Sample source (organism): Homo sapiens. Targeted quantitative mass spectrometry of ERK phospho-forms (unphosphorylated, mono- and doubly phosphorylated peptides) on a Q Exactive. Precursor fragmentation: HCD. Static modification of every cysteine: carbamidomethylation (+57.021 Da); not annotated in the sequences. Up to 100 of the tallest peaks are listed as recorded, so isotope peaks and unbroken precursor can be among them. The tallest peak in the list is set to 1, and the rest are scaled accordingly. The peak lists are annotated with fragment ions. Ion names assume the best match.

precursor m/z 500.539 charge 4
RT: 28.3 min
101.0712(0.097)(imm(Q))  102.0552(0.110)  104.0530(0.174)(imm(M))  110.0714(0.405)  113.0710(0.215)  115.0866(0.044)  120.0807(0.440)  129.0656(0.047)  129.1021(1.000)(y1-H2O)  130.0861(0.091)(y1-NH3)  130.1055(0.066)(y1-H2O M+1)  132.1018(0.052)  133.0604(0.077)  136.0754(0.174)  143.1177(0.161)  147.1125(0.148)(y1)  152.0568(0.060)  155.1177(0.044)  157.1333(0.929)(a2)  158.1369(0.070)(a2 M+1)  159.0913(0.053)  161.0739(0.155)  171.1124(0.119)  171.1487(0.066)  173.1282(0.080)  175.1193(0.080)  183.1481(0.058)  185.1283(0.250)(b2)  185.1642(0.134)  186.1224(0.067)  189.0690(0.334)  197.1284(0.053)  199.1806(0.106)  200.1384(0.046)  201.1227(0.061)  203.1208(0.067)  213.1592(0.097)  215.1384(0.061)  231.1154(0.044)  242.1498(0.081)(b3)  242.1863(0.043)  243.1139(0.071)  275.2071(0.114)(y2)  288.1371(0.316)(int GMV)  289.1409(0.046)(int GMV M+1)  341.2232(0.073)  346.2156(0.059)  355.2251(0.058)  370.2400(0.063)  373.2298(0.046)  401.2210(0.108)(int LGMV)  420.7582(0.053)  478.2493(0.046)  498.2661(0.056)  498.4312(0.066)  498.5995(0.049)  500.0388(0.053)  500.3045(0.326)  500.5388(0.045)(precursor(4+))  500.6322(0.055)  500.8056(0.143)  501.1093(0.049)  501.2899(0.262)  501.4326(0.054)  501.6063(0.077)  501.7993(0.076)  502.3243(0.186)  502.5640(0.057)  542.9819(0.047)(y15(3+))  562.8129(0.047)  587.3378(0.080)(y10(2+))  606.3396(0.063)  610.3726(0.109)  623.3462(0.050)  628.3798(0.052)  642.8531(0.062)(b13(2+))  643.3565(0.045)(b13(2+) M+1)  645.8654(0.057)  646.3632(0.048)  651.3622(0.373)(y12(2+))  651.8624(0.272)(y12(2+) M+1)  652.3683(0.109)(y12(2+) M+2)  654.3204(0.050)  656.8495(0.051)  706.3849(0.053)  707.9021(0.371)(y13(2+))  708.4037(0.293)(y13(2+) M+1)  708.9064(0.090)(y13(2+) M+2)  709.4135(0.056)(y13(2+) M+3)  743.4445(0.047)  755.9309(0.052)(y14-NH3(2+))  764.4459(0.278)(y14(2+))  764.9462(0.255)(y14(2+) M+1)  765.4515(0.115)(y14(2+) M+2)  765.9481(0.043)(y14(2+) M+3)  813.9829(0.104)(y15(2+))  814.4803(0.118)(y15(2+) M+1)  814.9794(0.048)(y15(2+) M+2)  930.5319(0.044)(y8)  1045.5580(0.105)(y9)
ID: ALGMVLLGAKDNTAQQIKK
Estimated probability: 99%
Mods: none; Formula: C87H155N25O26S; Matched intensity: 51%; Backbone bonds with an ion: 12 of 18; Source protein: Serpin B3 (SERPINB3, P29508); Observed mass: 1998.127 Da